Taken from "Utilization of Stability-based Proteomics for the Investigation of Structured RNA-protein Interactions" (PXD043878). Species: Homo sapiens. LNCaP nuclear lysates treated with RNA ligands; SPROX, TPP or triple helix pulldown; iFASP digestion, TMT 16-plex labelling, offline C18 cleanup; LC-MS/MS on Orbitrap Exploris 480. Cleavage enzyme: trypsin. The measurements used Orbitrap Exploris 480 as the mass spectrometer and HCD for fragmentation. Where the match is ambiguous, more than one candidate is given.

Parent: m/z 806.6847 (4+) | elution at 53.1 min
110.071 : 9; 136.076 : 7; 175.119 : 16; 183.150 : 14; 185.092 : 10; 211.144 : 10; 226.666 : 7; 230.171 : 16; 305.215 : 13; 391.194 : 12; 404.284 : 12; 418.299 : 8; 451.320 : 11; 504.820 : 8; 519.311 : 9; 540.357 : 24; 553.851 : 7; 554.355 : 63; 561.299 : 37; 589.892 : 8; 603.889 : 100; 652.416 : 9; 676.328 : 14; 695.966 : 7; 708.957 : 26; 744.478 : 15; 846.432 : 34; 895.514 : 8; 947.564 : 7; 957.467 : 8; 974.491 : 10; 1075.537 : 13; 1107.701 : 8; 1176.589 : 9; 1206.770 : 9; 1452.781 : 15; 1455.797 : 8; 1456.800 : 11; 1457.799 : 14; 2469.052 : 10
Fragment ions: 175.12: y1; 391.19: y3; 561.30: y5; 676.33: y6; 846.43: y8; 974.49: y9; 1075.54: y10; 1176.59: y11; 404.28: b1; 519.31: b2; 504.82: b4++; 1107.70: b5; 554.36: b5++; 1206.77: b6; 603.89: b6++; 652.42: b7++; 708.96: b8++; 744.48: b9++; 957.47: y9-NH3; 183.15: internal PL-CO; 211.14: internal PL; 305.22: intact tag
Proposed sequence: [+304.2071]-VDK[+304.2071]GVVPLAGTDGETTTQGLDGLSER [secure, 98%]
PTMs: a TMTpro tag on the N-terminus and a TMTpro tag on K3
Monoisotopic mass: 3222.7229 Da
Precursor mass error: -4.1 ppm
Explained intensity: 71%
Bonds covered: 16 of 25
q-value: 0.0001
Protein match: Fructose-bisphosphate aldolase C (ALDOC, P09972)
Species: Homo sapiens